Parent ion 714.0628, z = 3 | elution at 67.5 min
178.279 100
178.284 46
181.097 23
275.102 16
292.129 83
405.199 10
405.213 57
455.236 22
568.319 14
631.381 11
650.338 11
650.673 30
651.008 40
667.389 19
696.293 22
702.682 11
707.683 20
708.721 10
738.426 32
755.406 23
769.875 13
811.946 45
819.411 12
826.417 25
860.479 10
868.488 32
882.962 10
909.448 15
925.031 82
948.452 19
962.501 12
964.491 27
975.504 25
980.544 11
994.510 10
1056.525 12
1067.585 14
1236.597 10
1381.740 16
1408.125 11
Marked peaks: 455.236 is y4, 568.319 is y5, 667.389 is y6, 738.426 is y7, 1067.585 is y10, 1381.740 is y13, 755.406 is y14 2+, 811.946 is y15 2+, 868.488 is y16 2+, 925.031 is y17 2+, 292.129 is b2, 405.213 is b3, 631.381 is b5, 980.544 is y18-NH3 2+, 275.102 is b2-NH3
Best hit: YQLLIQNSIDTIAVIHNGK
Est. probability: 99%
Close rivals: -
Formula: C96H158N26O29; Calculated monoisotopic mass: 2139.1688 Da; Error: -1.0 ppm; From protein: Sporulation kinase A (kinA, P16497); Position in protein: 269-287; Precursor neutral mass: 2139.167 Da; Residues the ladder does not order: Y1-Q2, N7-I9, D10-I12, H16-K19

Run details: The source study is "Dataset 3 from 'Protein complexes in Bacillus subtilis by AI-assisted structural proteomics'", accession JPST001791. Species: Bacillus subtilis subsp. subtilis str. 168. In-cell crosslinking mass spectrometry with the cleavable crosslinker DSSO was used to map protein-protein interactions in Bacillus subtilis. For this dataset the soluble proteome of crosslinked cells was separated by protein size exclusion chromatography into pools, each digested, with crosslinked peptides enriched and fractionated by cation exchange and peptide size exclusion chromatography before LC-MS; results were used to validate AlphaFold-Multimer models. Sample conditions: strain: 168; material: cells, soluble proteome; treatment: in-cell crosslinking with DSSO; extract: crosslinked peptides enriched by cation exchange and size exclusion chromatography. The proteins were cleaved with trypsin. What were the spectra measured on? Orbitrap Fusion Lumos.